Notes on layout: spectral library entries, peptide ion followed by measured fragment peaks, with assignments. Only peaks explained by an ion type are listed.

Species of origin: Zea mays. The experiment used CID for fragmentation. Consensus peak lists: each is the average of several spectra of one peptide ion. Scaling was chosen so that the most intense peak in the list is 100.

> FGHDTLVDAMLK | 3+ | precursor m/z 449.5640
pic 260.192 intensité 18 <y2>
pic 286.134 intensité 16 <int(VDA)>
pic 310.109 intensité 10 <int(GHD)>
pic 318.106 intensité 21 <int(DAM)>
pic 342.150 intensité 14 <b3>
pic 391.231 intensité 18 <y3>
pic 411.156 intensité 10 <int(GHDT)>
pic 431.188 intensité 9 <int(DAML)>
pic 439.162 intensité 8 <b4-H2O>
pic 457.176 intensité 30 <b4>
pic 462.267 intensité 27 <y4>
pic 530.227 intensité 14 <a5>
pic 540.212 intensité 43 <b5-H2O>
pic 558.222 intensité 63 <b5>
pic 577.292 intensité 100 <y5>
pic 643.310 intensité 25 <a6>
pic 653.295 intensité 42 <b6-H2O>
pic 671.305 intensité 68 <b6>
pic 676.359 intensité 49 <y6>
Conf.: very strong, 99%

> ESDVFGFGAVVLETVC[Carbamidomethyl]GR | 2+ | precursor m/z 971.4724
pic 392.162 intensité 44 <y3>
pic 431.173 intensité 24 <b4>
pic 560.222 intensité 17 <b5-H2O>
pic 578.236 intensité 43 <b5>
pic 592.273 intensité 33 <y5>
pic 721.319 intensité 45 <y6>
pic 754.331 intensité 25 <a7>
pic 782.328 intensité 53 <b7>
pic 821.327 intensité 21 <b8-H2O>
pic 834.397 intensité 42 <y7>
pic 839.345 intensité 30 <b8>
pic 892.380 intensité 16 <b9-H2O>
pic 933.468 intensité 100 <y8>
pic 962.462 intensité 26 <p-H2O^2+>
pic 991.450 intensité 21 <b10-H2O>
pic 1009.463 intensité 17 <b10>
pic 1032.539 intensité 49 <y9>
pic 1103.571 intensité 32 <y10>
pic 1108.511 intensité 23 <b11>
pic 1160.589 intensité 55 <y11>
pic 1364.678 intensité 27 <y13>
Conf.: very strong, 99%

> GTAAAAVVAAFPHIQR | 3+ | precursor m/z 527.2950
pic 212.099 intensité 9 <b3-H2O>
pic 214.115 intensité 7 <int(AAA)>
pic 285.149 intensité 6 <int(AAAA)>
pic 301.145 intensité 7 <b4>
pic 313.181 intensité 10 <int(AAAV)>
pic 325.684 intensité 8 <y5^2+>
pic 354.171 intensité 6 <b5-H2O>
pic 372.180 intensité 5 <b5>
pic 399.218 intensité 7 <y6^2+>
pic 416.254 intensité 7 <y3>
pic 425.208 intensité 5 <b6-H2O>
pic 443.218 intensité 5 <b6>
pic 470.254 intensité 10 <y8^2+>
pic 519.787 intensité 16 <y9^2+>
pic 524.272 intensité 6 <b7-H2O>
pic 553.312 intensité 12 <y4>
pic 569.320 intensité 8 <y10^2+>
pic 604.838 intensité 8 <y11^2+>
pic 633.336 intensité 8 <y5-NH3>
pic 640.358 intensité 6 <y12^2+>
pic 650.363 intensité 100 <y5>
pic 797.430 intensité 44 <y6>
pic 868.466 intensité 50 <y7>
pic 922.477 intensité 4 <y8-NH3>
pic 939.502 intensité 68 <y8>
pic 1038.571 intensité 35 <y9>
pic 1137.636 intensité 5 <y10>
Conf.: very strong, 99%

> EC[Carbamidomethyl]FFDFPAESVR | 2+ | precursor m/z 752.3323
pic 272.064 intensité 8 <b2-H2O>
pic 290.076 intensité 13 <b2>
pic 361.212 intensité 9 <y3>
pic 419.132 intensité 18 <b3-H2O>
pic 437.143 intensité 19 <b3>
pic 556.218 intensité 7 <a4>
pic 561.292 intensité 8 <y5>
pic 584.215 intensité 6 <b4>
pic 607.786 intensité 7 <y10^2+>
pic 658.344 intensité 100 <y6>
pic 681.227 intensité 22 <b5-H2O>
pic 699.234 intensité 8 <b5>
pic 805.409 intensité 51 <y7>
pic 818.305 intensité 6 <a6>
pic 846.296 intensité 7 <b6>
pic 920.435 intensité 64 <y8>
pic 1067.502 intensité 38 <y9>
pic 1214.569 intensité 19 <y10>
Conf.: very strong, 99%